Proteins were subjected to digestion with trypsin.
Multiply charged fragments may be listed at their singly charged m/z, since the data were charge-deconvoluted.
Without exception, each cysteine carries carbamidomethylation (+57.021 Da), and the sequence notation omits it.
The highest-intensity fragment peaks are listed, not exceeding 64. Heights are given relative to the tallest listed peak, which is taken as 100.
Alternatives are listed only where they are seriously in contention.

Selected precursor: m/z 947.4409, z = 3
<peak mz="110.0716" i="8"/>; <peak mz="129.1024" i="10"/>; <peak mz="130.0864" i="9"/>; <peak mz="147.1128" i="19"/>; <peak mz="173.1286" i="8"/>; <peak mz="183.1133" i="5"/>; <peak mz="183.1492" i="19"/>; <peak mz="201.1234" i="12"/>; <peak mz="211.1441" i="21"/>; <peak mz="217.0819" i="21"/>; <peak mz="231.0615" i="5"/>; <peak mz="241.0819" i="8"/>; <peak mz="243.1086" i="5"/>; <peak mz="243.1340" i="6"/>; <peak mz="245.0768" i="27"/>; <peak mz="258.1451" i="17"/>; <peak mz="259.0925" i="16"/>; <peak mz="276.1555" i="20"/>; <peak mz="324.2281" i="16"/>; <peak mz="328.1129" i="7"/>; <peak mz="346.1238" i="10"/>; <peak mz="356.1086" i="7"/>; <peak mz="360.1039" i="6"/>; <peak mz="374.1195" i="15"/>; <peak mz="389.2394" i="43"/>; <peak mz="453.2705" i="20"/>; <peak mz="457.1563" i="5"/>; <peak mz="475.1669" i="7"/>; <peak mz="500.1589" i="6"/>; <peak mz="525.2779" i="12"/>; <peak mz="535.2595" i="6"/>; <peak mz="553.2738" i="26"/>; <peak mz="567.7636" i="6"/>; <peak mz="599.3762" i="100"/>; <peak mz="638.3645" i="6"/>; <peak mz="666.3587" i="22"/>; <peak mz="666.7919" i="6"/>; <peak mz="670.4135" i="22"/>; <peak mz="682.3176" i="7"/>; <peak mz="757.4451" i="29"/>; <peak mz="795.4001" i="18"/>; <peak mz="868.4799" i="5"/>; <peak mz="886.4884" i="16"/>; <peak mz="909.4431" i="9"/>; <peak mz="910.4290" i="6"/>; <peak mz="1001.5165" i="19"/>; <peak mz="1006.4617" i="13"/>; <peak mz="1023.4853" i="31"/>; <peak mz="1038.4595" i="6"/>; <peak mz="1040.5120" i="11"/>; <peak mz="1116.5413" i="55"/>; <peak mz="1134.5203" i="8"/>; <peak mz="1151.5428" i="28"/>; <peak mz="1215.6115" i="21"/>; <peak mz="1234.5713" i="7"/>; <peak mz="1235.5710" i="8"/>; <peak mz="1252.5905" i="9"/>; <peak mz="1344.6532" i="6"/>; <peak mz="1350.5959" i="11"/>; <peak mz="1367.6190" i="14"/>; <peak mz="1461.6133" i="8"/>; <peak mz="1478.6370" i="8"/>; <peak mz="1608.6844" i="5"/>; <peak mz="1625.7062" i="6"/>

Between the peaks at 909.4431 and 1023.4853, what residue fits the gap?
The gap equals 114.0422 and corresponds to asparagine (N), which has a residue mass of 114.0429.

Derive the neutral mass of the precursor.
In daltons, 2839.301, from (m/z − 1.00728) × 3.

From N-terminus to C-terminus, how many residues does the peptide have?
Residue count: 25.

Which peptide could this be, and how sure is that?
LSNTHIENNQTDEEVDDESAPILEK - 0.99

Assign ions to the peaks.
147.1128 is y1+ | 276.1555 is y2+ | 389.2394 is y3+ | 599.3762 is y5+ | 670.4135 is y6+ | 757.4451 is y7+ | 886.4884 is y8+ | 1001.5165 is y9+ | 1116.5413 is y10+ | 1215.6115 is y11+ | 1344.6532 is y12+ | 201.1234 is b2+ | 553.2738 is b5+ | 666.3587 is b6+ | 795.4001 is b7+ | 909.4431 is b8+ | 1023.4853 is b9+ | 1151.5428 is b10+ | 1252.5905 is b11+ | 1367.6190 is b12+ | 1625.7062 is b14+ | 129.1024 is y1-H2O+ | 130.0864 is y1-NH3+ | 258.1451 is y2-H2O+ | 868.4799 is y8-H2O+ | 183.1133 is b2-H2O+ | 535.2595 is b5-H2O+ | 1006.4617 is b9-NH3+ | 1134.5203 is b10-NH3+ | 567.7636 is b10-NH3++ | 1234.5713 is b11-H2O+ | 1235.5710 is b11-NH3+ | 1350.5959 is b12-NH3+ | 1608.6844 is b14-NH3+ | 173.1286 is a2+ | 525.2779 is a5+ | 638.3645 is a6+ | 183.1492 is int PI-CO | 211.1441 is int PI | 217.0819 is int TD | 231.0615 is int DD | 241.0819 is int EE-H2O | 243.1086 is int NQ | 243.1340 is int IE | 245.0768 is int DE | 259.0925 is int EE | 324.2281 is int PIL | 328.1129 is int TDE-H2O | 346.1238 is int TDE | 356.1086 is int DEE-H2O | 360.1039 is int DDE | 374.1195 is int DEE | 453.2705 is int PILE | 475.1669 is int TDEE | 110.0716 is immonium H

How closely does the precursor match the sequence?
The computed m/z is 947.4405; the error is therefore +0.5 ppm.

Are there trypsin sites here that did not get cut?
There are none.

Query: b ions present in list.
b2, b5, b6, b7, b8, b9, b10, b11, b12 and b14.

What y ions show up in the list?
y1, y2, y3, y5, y6, y7, y8, y9, y10, y11 and y12.